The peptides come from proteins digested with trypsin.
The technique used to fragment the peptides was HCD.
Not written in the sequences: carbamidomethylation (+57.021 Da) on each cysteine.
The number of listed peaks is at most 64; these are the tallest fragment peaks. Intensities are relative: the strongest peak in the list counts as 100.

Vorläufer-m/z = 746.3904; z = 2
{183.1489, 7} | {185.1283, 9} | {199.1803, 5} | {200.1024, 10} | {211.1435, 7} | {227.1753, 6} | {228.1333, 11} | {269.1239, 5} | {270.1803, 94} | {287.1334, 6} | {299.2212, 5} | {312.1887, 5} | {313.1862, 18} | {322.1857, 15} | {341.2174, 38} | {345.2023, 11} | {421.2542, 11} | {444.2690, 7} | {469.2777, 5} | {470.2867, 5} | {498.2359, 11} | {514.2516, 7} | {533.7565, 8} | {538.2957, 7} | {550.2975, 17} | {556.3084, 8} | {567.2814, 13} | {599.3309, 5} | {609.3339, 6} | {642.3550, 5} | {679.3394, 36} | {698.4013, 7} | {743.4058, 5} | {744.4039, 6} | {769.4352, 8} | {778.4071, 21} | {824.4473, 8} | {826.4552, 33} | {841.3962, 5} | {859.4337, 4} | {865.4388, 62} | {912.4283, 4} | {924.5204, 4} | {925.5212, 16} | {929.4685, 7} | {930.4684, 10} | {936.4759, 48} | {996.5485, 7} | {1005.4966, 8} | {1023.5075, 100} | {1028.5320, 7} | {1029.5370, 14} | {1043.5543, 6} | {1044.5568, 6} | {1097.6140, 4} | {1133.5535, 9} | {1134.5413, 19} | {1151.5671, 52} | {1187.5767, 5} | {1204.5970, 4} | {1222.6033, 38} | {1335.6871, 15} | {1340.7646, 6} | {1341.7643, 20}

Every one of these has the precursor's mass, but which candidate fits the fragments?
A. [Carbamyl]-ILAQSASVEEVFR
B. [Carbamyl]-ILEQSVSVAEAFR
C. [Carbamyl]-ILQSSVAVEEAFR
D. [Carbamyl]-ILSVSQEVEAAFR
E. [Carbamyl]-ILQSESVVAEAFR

(A)
Series b and y, matched ions: 15 for A, 4 for B, 4 for C, 5 for D and 4 for E.

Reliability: very high
Fragment annotation:
internal-LA	185.1283
internal-AQ	200.1024
internal-AQS-H2O	269.1239
b2	270.1803
internal-AQS	287.1334
internal-LAQ	313.1862
y2	322.1857
b3	341.2174
y3	421.2542
b4	469.2777
b5-H2O	538.2957
y4	550.2975
b5	556.3084
y10-H2O²⁺	567.2814
b6-H2O	609.3339
y5	679.3394
y6	778.4071
y7	865.4388
y8	936.4759
y9-H2O	1005.4966
y9	1023.5075
y10-H2O	1133.5535
y10-NH3	1134.5413
y10	1151.5671
y11-H2O	1204.5970
y11	1222.6033
y12	1335.6871